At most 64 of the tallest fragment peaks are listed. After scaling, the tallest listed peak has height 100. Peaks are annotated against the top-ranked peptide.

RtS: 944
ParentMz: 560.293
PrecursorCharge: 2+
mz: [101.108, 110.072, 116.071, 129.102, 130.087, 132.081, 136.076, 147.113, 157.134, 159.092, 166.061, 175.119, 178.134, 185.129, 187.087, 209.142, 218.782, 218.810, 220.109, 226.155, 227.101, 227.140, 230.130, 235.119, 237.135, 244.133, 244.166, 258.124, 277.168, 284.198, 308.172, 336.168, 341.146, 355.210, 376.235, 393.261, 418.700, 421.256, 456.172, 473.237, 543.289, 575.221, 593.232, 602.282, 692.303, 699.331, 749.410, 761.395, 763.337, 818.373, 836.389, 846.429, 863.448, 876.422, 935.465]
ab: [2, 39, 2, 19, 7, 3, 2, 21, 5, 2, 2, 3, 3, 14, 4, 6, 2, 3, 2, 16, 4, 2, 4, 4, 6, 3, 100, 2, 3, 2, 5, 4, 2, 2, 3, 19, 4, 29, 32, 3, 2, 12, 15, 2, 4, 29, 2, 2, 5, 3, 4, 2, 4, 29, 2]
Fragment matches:
147.113 y1
244.166 y2
473.237 y4
602.282 y5
699.331 y6
836.389 y7
418.700 y7^2+
935.465 y8
185.129 b2
284.198 b3
421.256 b4
761.395 b7
876.422 b8
129.102 y1-H2O
130.087 y1-NH3
226.155 y2-H2O
227.140 y2-NH3
818.373 y7-H2O
157.134 a2
393.261 a4
227.101 int. PE
235.119 int. HP
237.135 int. VH
308.172 int. AVH
341.146 int. PEN
456.172 int. PEND
101.108 K immonium
110.072 H immonium
Sequence: IAVHPENDPK, 99%
Modified residues: none; Molecular formula: C49H78N14O16; Calculated monoisotopic mass: 1118.5720 Da; Backbone bonds with an ion: 8 of 9; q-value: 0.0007; Measured neutral mass: 1118.571 Da; Specificity: one end was not made by the enzyme; Order not fixed by the main ion series: I1-A2

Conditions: Proteolytic enzyme: trypsin. Tandem mass spectra were obtained on Q Exactive.